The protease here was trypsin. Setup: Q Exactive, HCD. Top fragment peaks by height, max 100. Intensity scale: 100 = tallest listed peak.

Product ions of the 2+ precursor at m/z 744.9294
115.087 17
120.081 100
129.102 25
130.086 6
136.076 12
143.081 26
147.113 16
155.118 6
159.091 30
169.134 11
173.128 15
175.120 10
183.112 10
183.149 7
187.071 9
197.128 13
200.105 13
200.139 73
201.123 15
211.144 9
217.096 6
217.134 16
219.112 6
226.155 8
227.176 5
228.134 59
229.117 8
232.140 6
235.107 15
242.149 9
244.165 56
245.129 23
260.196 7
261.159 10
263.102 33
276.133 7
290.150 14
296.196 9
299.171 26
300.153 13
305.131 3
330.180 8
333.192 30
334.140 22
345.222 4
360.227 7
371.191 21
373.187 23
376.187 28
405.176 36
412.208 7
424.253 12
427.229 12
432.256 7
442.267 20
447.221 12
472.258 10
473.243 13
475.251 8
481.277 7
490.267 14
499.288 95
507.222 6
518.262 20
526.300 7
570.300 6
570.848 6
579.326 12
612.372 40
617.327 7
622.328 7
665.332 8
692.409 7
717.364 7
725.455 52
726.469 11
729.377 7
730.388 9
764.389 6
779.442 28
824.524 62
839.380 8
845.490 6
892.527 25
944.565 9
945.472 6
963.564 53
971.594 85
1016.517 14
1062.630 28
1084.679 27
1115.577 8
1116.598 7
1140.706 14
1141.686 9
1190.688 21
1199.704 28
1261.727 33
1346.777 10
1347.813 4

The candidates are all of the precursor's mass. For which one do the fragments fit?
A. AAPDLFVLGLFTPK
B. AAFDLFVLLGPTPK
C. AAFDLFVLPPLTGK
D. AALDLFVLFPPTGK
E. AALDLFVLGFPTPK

B; AAFDLFVLLGPTPK. b and y ions matched in the spectrum: 4 for A, 16 for B, 14 for C, 5 for D and 6 for E.

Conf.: confident, 99%
Peak assignments: [(147.113, "y1"), (244.165, "y2"), (442.267, "y4"), (499.288, "y5"), (612.372, "y6"), (725.455, "y7"), (824.524, "y8"), (971.594, "y9"), (1084.679, "y10"), (1199.704, "y11"), (1346.777, "y12"), (143.081, "b2"), (290.150, "b3"), (405.176, "b4"), (518.262, "b5"), (665.332, "b6"), (129.102, "y1-H2O"), (130.086, "y1-NH3"), (226.155, "y2-H2O"), (424.253, "y4-H2O"), (481.277, "y5-H2O"), (115.087, "a2"), (490.267, "a5"), (334.140, "int. AFD"), (360.227, "int. LFV"), (376.187, "int. FDL"), (447.221, "int. AFDL"), (475.251, "int. DLFV"), (120.081, "imm(F)")]